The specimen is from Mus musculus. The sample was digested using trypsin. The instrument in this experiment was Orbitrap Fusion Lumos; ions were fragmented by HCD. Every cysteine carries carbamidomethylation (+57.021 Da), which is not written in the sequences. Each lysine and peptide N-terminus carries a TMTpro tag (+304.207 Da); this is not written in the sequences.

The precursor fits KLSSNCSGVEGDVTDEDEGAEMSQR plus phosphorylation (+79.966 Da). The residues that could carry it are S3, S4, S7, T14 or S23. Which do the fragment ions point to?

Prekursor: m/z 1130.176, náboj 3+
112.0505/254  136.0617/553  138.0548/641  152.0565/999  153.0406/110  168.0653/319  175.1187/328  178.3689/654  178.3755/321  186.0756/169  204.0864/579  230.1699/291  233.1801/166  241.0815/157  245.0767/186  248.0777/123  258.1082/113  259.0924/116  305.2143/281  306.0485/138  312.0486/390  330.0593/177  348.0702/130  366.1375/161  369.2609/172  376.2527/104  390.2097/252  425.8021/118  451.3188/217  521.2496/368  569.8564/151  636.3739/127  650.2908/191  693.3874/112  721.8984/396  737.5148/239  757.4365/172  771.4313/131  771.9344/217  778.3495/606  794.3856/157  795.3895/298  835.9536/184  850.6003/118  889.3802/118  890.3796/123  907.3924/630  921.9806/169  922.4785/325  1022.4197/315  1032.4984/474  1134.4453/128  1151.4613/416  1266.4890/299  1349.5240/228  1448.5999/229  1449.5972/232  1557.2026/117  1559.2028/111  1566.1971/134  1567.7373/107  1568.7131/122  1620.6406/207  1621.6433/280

The ion evidence from b8++ at 721.8984, b10++ at 835.9536 and b12++ at 921.9806 matches a modified T14 and not a modification on S7. Ion evidence (y7+ at 778.3495, y8+ at 907.3924 and y10+ at 1151.4613) fits T14, not S23. ion(s): b8++ at 721.8984, b10++ at 835.9536 and b12++ at 921.9806 | fits: T14 | does not fit: S4. The site of modification is T14; the peptide is KLSSNCSGVEGDVT(ph)DEDEGAEMSQR.

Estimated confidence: secure, 99%
Interpreted peaks: 907.3924 is y8+, 778.3495 is y7+, 1151.4613 is y10+, 721.8984 is b8++, 521.2496 is y4+, 175.1187 is y1+, 922.4785 is b12++ M+1, 1022.4197 is y9+, 1266.4890 is y11+, 305.2143 is intact tag, 1621.6433 is y15-H3PO4+ M+1, 390.2097 is y3+, 737.5148 is b1+, 1449.5972 is y13-H3PO4+ M+1, 1448.5999 is y13-H3PO4+, 1349.5240 is y12-H3PO4+, 771.9344 is b9++ M+1, 1620.6406 is y15-H3PO4+, 650.2908 is y5+, 835.9536 is b10++, 369.2609 is b1++, 921.9806 is b12++, 569.8564 is b5++, 771.4313 is b9++, 1134.4453 is y10-NH3+, 890.3796 is y8-H2O+ M+1, 425.8021 is b2++, 889.3802 is y8-H2O+, 850.6003 is b2+, 258.1082 is int EGA, 693.3874 is b7++